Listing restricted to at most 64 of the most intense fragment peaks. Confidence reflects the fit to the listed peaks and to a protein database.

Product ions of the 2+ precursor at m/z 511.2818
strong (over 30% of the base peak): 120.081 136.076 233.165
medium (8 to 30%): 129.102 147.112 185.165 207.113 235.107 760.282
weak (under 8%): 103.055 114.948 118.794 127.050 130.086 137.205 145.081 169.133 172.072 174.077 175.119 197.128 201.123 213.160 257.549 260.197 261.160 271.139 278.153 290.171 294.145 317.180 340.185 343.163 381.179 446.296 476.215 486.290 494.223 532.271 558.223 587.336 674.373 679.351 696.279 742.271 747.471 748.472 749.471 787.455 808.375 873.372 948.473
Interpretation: YAISTPVE[+14.0157]K [very likely]
PTMs: methylation on E8; Elemental formula: C47H76N10O15; Cleavages seen: 6 of 8; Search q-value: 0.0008; Protein: Pyruvate dehydrogenase E1 component subunit alpha (pdhA, P21881); Taxon: Bacillus subtilis; Stretches of unproven order: Y1-A2, P6-V7
Peak identities: {"129.102": "y1-H2O", "130.086": "y1-NH3", "136.076": "imm. Y", "147.112": "y1", "207.113": "a2", "235.107": "b2", "290.171": "y2", "340.185": "int(PVE[+14.0157])", "486.290": "y4", "587.336": "y5", "674.373": "y6", "787.455": "y7"}

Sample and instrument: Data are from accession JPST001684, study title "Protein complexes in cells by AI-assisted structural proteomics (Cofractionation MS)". Material from Bacillus subtilis subsp. subtilis str. 168 was analysed. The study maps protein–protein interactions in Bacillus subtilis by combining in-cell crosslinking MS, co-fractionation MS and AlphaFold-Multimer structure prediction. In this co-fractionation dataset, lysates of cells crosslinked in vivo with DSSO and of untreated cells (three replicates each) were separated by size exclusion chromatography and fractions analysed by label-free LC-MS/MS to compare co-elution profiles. Sample details: strain: 168. Cleaved with trypsin. Acquired on Q Exactive.